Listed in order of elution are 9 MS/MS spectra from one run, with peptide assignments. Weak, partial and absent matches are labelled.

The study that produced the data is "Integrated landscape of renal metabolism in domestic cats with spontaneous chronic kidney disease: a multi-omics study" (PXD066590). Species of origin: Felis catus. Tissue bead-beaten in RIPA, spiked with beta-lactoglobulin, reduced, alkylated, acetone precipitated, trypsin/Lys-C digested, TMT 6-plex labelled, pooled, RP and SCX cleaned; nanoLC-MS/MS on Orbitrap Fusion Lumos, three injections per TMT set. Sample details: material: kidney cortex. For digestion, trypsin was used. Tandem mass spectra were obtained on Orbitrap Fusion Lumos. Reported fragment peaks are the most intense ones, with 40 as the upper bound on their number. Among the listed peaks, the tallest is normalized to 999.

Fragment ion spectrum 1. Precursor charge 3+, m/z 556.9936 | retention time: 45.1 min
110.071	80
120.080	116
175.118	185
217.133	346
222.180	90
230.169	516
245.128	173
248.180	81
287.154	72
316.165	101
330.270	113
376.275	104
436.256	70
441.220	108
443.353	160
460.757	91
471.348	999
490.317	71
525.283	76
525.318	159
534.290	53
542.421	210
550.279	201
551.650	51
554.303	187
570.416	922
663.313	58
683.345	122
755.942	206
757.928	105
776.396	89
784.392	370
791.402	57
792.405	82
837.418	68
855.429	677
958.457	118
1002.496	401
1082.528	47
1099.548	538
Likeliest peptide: K(tmt)LVPFATELHER (95%)
Formula: C74[13C]4H126N19[15N]O20; Share of listed intensity explained: 80%; Measured neutral mass: 1667.959 Da
Peaks accounted for: 175.118 = y1+ | 441.220 = y3+ | 554.303 = y4+ | 683.345 = y5+ | 784.392 = y6+ | 855.429 = y7+ | 1002.496 = y8+ | 1099.548 = y9+ | 550.279 = y9++ | 471.348 = b2+ | 570.416 = b3+ | 837.418 = y7-H2O+ | 1082.528 = y9-NH3+ | 330.270 = a1+ | 443.353 = a2+ | 542.421 = a3+ | 217.133 = PF-CO internal | 245.128 = PF internal | 316.165 = PFA internal | 110.071 = imm(H) | 120.080 = imm(F) | 230.169 = tag ion

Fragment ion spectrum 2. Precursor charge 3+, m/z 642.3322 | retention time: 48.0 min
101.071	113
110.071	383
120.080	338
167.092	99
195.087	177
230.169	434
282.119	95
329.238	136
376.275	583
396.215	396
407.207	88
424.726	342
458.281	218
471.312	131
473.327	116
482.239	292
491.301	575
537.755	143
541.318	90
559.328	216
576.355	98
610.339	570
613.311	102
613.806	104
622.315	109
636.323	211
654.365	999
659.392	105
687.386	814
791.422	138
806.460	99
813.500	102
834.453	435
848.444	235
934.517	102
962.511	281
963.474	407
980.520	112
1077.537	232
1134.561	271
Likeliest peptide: (tmt)-VETQFQN(deam)GHYDK(tmt) (99%)
Formula: C80[13C]8H131N19[15N]2O27; Share of listed intensity explained: 82%; Measured neutral mass: 1923.975 Da
Peaks accounted for: 376.275 = y1+ | 491.301 = y2+ | 654.365 = y3+ | 791.422 = y4+ | 396.215 = y4++ | 848.444 = y5+ | 424.726 = y5++ | 963.474 = y6+ | 482.239 = y6++ | 329.238 = b1+ | 458.281 = b2+ | 559.328 = b3+ | 687.386 = b4+ | 834.453 = b5+ | 962.511 = b6+ | 1077.537 = b7+ | 1134.561 = b8+ | 537.755 = y7-NH3++ | 541.318 = b3-H2O+ | 659.392 = a4+ | 806.460 = a5+ | 934.517 = a6+ | 167.092 = GH-CO internal | 195.087 = GH internal | 101.071 = imm(Q) | 110.071 = imm(H) | 120.080 = imm(F) | 230.169 = tag ion

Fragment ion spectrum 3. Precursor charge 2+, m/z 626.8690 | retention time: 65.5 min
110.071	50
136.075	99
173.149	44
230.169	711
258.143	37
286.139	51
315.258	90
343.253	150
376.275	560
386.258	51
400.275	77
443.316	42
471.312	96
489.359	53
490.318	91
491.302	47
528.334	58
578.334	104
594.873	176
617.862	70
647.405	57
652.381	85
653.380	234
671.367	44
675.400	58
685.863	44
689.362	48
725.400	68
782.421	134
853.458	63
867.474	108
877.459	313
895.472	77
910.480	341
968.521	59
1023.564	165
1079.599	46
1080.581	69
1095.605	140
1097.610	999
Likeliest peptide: (tmt)-LGAGFSDK(tmt) (99%)
Formula: C51[13C]8H95N11[15N]2O16; Share of listed intensity explained: 52%; Measured neutral mass: 1251.723 Da
Peaks accounted for: 376.275 = y1+ | 491.302 = y2+ | 578.334 = y3+ | 725.400 = y4+ | 782.421 = y5+ | 853.458 = y6+ | 910.480 = y7+ | 343.253 = b1+ | 400.275 = b2+ | 471.312 = b3+ | 528.334 = b4+ | 675.400 = b5+ | 877.459 = b7+ | 315.258 = a1+ | 443.316 = a3+ | 647.405 = a5+ | 617.862 = precursor-H2O++ | 230.169 = tag ion

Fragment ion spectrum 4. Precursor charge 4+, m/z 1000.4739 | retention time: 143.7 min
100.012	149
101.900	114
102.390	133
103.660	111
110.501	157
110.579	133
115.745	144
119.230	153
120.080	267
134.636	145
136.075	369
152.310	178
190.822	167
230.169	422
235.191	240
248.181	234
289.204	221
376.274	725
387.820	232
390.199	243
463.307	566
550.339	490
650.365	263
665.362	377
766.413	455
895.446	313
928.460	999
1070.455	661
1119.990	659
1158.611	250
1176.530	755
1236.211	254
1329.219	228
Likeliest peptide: (tmt)-SGIYYDPDC(cam)SSENLDHGVLVVGYGFEETDSSK(tmt) isolated at M+1 (90%)
Formula: C169[13C]8H263N39[15N]2O62S; Share of listed intensity explained: 70%; Measured neutral mass: 3997.866 Da (M+1 peak)
Peaks accounted for: 376.274 = y1+ | 463.307 = y2+ | 550.339 = y3+ | 665.362 = y4+ | 766.413 = y5+ | 895.446 = y6+ | 650.365 = b4+ | 928.460 = b6+ | 1070.455 = b17++ | 1119.990 = b18++ | 1176.530 = b19++ | 289.204 = a1+ | 120.080 = imm(F) | 136.075 = imm(Y) | 230.169 = tag ion

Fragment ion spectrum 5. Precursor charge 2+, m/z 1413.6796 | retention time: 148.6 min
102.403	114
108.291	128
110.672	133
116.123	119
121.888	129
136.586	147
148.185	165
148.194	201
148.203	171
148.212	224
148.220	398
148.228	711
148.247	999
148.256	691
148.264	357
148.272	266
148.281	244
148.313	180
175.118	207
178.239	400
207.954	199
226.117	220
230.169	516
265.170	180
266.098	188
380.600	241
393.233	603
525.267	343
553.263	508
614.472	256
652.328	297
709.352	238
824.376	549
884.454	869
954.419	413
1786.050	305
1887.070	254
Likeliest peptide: (tmt)-YC(cam)VGDEVSMADLC(cam)LVPQVANAER isolated at M+1 (90%)
Formula: C116[13C]4H194N31[15N]O40S3; Share of listed intensity explained: 34%; Measured neutral mass: 2825.345 Da (M+1 peak)
Peaks accounted for: 175.118 = y1+ | 884.454 = y8+ | 393.233 = b1+ | 553.263 = b2+ | 652.328 = b3+ | 709.352 = b4+ | 824.376 = b5+ | 525.267 = a2+ | 230.169 = tag ion

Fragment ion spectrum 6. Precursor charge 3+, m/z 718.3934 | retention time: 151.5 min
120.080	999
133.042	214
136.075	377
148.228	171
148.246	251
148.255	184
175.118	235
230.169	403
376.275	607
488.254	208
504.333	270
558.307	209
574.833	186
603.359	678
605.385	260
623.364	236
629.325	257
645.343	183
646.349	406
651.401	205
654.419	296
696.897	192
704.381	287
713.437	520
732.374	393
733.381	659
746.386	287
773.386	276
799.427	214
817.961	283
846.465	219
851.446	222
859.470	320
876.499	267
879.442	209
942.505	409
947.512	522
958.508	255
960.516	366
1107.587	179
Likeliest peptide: (tmt)-N(deam)VNSTLTFVTLSGELTAR (50%); or (tmt)-NVN(deam)STLTFVTLSGELTAR (45%)
Measured neutral mass: 2152.158 Da
Peaks accounted for (top candidate): 175.118 = y1+ | 646.349 = y6+ | 733.381 = y7+ | 846.465 = y8+ | 947.512 = y9+ | 558.307 = b3+ | 645.343 = b4+ | 746.386 = b5+ | 859.470 = b6+ | 960.516 = b7+ | 1107.587 = b8+ | 629.325 = y6-NH3+ | 942.505 = b7-H2O+ | 120.080 = imm(F) | 230.169 = tag ion

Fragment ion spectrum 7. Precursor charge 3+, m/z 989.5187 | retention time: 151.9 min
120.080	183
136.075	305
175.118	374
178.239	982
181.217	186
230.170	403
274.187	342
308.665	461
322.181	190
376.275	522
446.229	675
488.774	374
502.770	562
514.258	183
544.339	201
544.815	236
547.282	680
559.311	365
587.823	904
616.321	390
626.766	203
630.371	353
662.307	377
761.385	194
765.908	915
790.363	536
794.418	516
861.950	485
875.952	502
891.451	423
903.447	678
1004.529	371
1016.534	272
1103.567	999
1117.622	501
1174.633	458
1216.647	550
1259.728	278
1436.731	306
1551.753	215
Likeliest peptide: (tmt)-RN(deam)DFQLIGIQDGYLSLLQDSGEVR (98%)
Formula: C127[13C]4H209N34[15N]O43; Share of listed intensity explained: 75%; Measured neutral mass: 2965.534 Da
Peaks accounted for: 175.118 = y1+ | 274.187 = y2+ | 547.282 = y5+ | 662.307 = y6+ | 790.363 = y7+ | 903.447 = y8+ | 1016.534 = y9+ | 1103.567 = y10+ | 1216.647 = y11+ | 1436.731 = y13+ | 1551.753 = y14+ | 616.321 = b3+ | 308.665 = b3++ | 891.451 = b5+ | 446.229 = b5++ | 1004.529 = b6+ | 502.770 = b6++ | 1117.622 = b7+ | 559.311 = b7++ | 1174.633 = b8+ | 587.823 = b8++ | 765.908 = b11++ | 794.418 = b12++ | 875.952 = b13++ | 120.080 = imm(F) | 136.075 = imm(Y) | 230.170 = tag ion

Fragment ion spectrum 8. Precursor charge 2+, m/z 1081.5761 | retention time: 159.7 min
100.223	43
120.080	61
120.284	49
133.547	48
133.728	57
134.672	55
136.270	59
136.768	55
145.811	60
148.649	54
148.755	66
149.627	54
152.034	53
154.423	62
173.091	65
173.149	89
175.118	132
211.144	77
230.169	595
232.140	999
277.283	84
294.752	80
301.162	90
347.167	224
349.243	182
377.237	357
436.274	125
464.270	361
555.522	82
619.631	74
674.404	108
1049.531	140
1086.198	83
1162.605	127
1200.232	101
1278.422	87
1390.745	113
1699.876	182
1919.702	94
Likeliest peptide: (tmt)-FSPLTC(cam)NLINLLAEN(deam)GR (90%)
Formula: C92[13C]4H157N24[15N]O29S; Share of listed intensity explained: 64%; Measured neutral mass: 2161.138 Da
Peaks accounted for: 175.118 = y1+ | 232.140 = y2+ | 347.167 = y3+ | 377.237 = b1+ | 464.270 = b2+ | 674.404 = b4+ | 1049.531 = b7+ | 1162.605 = b8+ | 349.243 = a1+ | 436.274 = a2+ | 211.144 = PL internal | 120.080 = imm(F) | 230.169 = tag ion

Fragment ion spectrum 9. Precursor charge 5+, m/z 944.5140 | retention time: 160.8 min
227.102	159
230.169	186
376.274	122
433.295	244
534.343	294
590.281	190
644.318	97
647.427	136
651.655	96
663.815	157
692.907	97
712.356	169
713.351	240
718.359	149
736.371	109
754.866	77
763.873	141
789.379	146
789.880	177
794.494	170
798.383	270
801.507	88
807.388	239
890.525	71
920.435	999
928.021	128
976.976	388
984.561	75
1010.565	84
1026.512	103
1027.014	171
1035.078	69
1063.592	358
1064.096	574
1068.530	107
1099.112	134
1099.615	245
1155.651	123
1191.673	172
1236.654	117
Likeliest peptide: (tmt)-NDANPETHAFVTSPEIVTALAIAGTLK(tmt)FNPETDFLTGK(tmt) isolated at M+1 (99%)
Formula: C205[13C]12H341N48[15N]3O65; Share of listed intensity explained: 83%; Measured neutral mass: 4717.534 Da (M+1 peak)
Peaks accounted for: 376.274 = y1+ | 433.295 = y2+ | 534.343 = y3+ | 647.427 = y4+ | 794.494 = y5+ | 1010.565 = y7+ | 1236.654 = y9+ | 928.021 = y12++ | 984.561 = y13++ | 1035.078 = y14++ | 1063.592 = y15++ | 1099.112 = y16++ | 1155.651 = y17++ | 644.318 = b4+ | 590.281 = b9++ | 663.815 = b10++ | 713.351 = b11++ | 763.873 = b12++ | 807.388 = b13++ | 920.435 = b15++ | 976.976 = b16++ | 1026.512 = b17++ | 754.866 = b12-H2O++ | 798.383 = b13-H2O++ | 1068.530 = b18-NH3++ | 227.102 = PE internal | 230.169 = tag ion | 1027.014 = b17++ 13C | 1064.096 = y15++ 13C | 1099.615 = y16++ 13C